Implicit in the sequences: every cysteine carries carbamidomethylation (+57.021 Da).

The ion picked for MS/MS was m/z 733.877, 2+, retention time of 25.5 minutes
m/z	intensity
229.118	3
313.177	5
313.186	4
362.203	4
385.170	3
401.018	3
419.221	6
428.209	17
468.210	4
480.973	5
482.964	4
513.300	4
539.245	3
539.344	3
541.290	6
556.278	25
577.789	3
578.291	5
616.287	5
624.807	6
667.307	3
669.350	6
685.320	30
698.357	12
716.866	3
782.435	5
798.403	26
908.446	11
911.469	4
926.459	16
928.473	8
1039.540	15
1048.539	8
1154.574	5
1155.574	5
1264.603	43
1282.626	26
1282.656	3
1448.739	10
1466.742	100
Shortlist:
1. ALQDLQLEHGSQK: 99%
Modifications: none; Chemical formula: C62H103N19O22; Monoisotopic mass: 1465.7525 Da; Explained intensity: 85%; Bond coverage: 10 of 12; Protein: Leucine zipper transcription factor-like protein 1 (LZTFL1, Q3ZBL4); Measured neutral mass: 1465.739 Da; Residues whose order the peaks leave open: S11-K13
Explained peaks:
229.118	internal DL
313.186	b(3)
362.203	y(3)
419.221	y(4)
428.209	b(4)
513.300	a(5)
539.245	y(5)-NH3
541.290	b(5)
556.278	y(5)
577.789	y(10)²⁺
667.307	y(6)-H2O
669.350	b(6)
685.320	y(6)
698.357	y(12)²⁺
782.435	b(7)
798.403	y(7)
908.446	y(8)-H2O
911.469	b(8)
926.459	y(8)
1039.540	y(9)
1048.539	b(9)
1154.574	y(10)
1155.574	y(10) iso1
1264.603	y(11)-H2O
1282.626	y(11)
1466.742	p

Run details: This one is from Bos taurus. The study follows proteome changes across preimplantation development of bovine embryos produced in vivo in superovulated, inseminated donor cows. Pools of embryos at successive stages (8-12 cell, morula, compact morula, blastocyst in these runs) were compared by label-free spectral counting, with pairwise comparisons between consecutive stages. The sample: strain: Holstein (donor dams); material: pooled embryos; setting: developed in vivo; time: 8-12 cell stage. The peptides come from proteins digested with trypsin. MS/MS acquired on timsTOF Pro.